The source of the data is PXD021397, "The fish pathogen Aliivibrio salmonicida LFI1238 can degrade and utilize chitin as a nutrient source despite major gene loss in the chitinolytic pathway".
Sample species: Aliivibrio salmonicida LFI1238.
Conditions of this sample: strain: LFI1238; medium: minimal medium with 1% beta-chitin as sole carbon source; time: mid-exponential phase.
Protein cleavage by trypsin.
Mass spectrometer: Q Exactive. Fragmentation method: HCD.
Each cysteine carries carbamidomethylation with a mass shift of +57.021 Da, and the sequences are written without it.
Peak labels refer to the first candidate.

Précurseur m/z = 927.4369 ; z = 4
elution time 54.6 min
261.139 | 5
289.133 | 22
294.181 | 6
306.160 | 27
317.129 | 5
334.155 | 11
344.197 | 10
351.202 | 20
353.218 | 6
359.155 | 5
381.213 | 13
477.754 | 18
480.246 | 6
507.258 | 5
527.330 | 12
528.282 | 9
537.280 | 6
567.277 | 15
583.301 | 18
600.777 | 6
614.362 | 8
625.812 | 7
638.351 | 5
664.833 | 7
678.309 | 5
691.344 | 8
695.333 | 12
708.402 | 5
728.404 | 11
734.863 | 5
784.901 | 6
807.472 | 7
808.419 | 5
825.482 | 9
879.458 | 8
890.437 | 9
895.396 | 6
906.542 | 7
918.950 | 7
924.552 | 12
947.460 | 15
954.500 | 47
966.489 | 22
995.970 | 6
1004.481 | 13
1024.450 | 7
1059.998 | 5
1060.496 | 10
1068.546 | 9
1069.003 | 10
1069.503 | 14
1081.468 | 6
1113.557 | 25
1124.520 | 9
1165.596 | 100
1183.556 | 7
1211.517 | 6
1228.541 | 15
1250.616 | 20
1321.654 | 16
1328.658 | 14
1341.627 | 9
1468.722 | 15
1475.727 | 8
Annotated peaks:
mz,ion
294.181,y2
306.160,a2
334.155,b2
351.202,y3
359.155,int. TQE
480.246,y4
567.277,y5
625.812,y11++
678.309,y6-NH3
695.333,y6
734.863,y13++
808.419,y7
879.458,y8
890.437,y16++
918.950,y17++
947.460,y18++
966.489,y9
995.970,y19-NH3++
1004.481,y19++
1024.450,b8
1059.998,y20-H2O++
1060.496,y20-NH3++
1069.003,y20++
1069.503,y20++ iso1
1081.468,b9
1113.557,y10
1124.520,y21-NH3++
1183.556,y22++
1211.517,b10-NH3
1228.541,b10
1250.616,y11
1321.654,y12
1341.627,b11
1468.722,y13
Sequences that fit:
1. WFNEDKGFGFITQENGGPDVFAHFSAIQSEGFK - 0.99
Modified residues: none
Chemical formula: C172H236N42O51
Explained intensity: 48%
Protein: Cold shock-like protein (VSAL_II0614, B6ERN5)
Protein's organism: Aliivibrio salmonicida